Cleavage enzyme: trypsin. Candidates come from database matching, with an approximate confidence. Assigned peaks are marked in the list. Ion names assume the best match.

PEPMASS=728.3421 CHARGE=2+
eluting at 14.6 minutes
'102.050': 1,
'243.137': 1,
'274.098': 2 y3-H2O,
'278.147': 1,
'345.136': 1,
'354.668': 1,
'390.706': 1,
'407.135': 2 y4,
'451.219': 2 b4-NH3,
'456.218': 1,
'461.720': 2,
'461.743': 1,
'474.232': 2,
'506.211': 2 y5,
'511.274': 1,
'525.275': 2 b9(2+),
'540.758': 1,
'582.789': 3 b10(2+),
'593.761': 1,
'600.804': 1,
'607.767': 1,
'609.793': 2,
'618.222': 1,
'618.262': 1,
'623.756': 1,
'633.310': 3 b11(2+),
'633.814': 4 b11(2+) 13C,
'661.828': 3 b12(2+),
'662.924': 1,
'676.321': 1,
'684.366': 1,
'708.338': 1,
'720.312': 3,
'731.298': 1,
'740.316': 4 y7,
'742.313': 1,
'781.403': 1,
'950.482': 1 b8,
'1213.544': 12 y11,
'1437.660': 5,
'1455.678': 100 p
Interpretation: NKPQFTPHVDTGD
Reliability: 0.99
Elemental formula: C63H94N18O22; Theoretical neutral mass: 1454.6790 Da; Precursor error: -6.4 ppm; Explained intensity: 77%; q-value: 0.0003; Observed mass: 1454.670 Da; Cleavage: one end was not made by the enzyme